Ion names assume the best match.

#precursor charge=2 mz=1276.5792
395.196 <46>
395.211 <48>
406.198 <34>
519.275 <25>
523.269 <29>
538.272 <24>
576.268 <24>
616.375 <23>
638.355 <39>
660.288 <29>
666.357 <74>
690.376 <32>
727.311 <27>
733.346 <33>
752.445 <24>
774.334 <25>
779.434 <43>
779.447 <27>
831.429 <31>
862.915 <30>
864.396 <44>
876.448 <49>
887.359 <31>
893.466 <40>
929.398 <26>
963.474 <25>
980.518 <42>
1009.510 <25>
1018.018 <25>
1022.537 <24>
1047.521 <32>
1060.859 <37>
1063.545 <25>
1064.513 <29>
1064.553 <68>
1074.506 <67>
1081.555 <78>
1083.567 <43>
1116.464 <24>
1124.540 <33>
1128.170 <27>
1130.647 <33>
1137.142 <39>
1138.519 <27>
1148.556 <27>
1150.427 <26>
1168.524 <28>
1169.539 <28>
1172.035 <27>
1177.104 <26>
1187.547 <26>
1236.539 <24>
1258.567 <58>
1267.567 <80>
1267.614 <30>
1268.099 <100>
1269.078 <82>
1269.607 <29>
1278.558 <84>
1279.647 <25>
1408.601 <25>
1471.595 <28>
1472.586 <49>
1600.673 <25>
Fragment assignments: 406.198 -> b3; 519.275 -> b4; 523.269 -> y5; 638.355 -> a5; 666.357 -> b5; 727.311 -> y7; 779.434 -> b6; 864.396 -> y10-CH4SO; 876.448 -> b7-NH3; 887.359 -> y20^2+; 893.466 -> b7; 963.474 -> b8-NH3; 980.518 -> b8; 1063.545 -> b9-H2O; 1064.513 -> b9-NH3; 1081.555 -> b9; 1116.464 -> y12; 1138.519 -> y24^2+; 1267.567 -> precursor-H2O^2+; 1471.595 -> y17; 1472.586 -> y17 13C
Best match: YIELFLNSTPGGGSGMGGSGM[+15.9949]GGYGR[+14.0157] - outside chance, 25%; YIELFLNSTPGGGSGM[+15.9949]GGSGMGGYGR[+14.0157] - outside chance, 10%
Measured neutral mass: 2551.144 Da

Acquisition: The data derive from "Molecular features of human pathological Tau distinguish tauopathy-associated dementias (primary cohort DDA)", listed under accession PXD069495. Derived from Homo sapiens. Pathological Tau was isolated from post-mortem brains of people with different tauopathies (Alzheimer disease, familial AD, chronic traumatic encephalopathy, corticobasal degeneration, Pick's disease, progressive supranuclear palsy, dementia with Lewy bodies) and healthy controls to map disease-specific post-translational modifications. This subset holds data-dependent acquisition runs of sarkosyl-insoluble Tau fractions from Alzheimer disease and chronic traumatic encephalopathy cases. Sample conditions: material: cerebral cortex; clinical group: chronic traumatic encephalopathy; extract: sarkosyl-insoluble fraction. The peptides come from proteins digested with trypsin. These spectra were measured on timsTOF Pro.